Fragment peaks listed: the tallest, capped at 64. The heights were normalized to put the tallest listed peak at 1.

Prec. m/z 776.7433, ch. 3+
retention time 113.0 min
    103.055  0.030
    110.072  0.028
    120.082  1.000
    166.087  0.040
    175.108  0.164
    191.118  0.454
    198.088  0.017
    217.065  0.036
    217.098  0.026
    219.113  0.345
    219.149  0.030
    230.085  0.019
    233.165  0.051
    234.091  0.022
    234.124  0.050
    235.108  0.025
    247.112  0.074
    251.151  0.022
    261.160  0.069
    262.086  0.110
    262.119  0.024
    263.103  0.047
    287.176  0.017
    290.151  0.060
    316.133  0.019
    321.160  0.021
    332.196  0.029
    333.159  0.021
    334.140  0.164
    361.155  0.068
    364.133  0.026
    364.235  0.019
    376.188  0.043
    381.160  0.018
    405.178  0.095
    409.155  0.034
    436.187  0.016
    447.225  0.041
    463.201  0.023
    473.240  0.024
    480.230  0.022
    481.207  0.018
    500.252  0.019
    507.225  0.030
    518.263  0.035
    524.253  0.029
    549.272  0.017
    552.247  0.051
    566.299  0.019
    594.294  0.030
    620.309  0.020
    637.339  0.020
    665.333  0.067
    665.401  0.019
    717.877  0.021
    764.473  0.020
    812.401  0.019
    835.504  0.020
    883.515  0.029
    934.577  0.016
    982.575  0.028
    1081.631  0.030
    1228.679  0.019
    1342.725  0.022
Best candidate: AFADFLFASTILHLVVM[Oxidation]NFVG [90%]
Modifications: oxidation on M17
Matched intensity: 81%
From protein: Dolichyl-diphosphooligosaccharide--protein glycosyltransferase subunit DAD1 (DAD1, P61803)
Location: 93-113
Organism: Homo sapiens
Precursor neutral mass: 2327.208 Da
Order not shown by the fragments: A1-F2, A8-H13, L14-F19, V20-G21
Fragment ions: y2 (175.108); b2 (219.113); b3 (290.151); b4 (405.178); b5 (552.247); b6 (665.333); b7 (812.401); b13++ (717.877); a2 (191.118); a5 (524.253); a6 (637.339); FL-CO internal (233.165); M[Oxidation]N-CO internal (234.091); NF-CO internal (234.124); DF-CO internal (235.108); VM[Oxidation] internal (247.112); LH internal (251.151); FL internal (261.160); M[Oxidation]N internal (262.086); NF internal (262.119); DF internal (263.103); LFA internal (332.196); FAD internal (334.140); VM[Oxidation]N internal (361.155); ILH internal (364.235); DFL internal (376.188); M[Oxidation]NF internal (409.155); ADFL internal (447.225); FADF internal (481.207); Imm-H (110.072); Imm-F (120.082)

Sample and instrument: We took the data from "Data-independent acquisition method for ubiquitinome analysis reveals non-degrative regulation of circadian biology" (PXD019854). organism=Homo sapiens. Conditions of this sample: strain: U2OS; material: cells; treatment: MG132 (proteasome inhibitor); dose: 10 µM; time: 4 h; medium: DMEM with 10% fetal bovine serum; extract: diGly (K-ε-GG) antibody enrichment; fraction: pool P2. Proteolytic enzyme: trypsin. Precursors were fragmented using HCD; instrument: Q Exactive.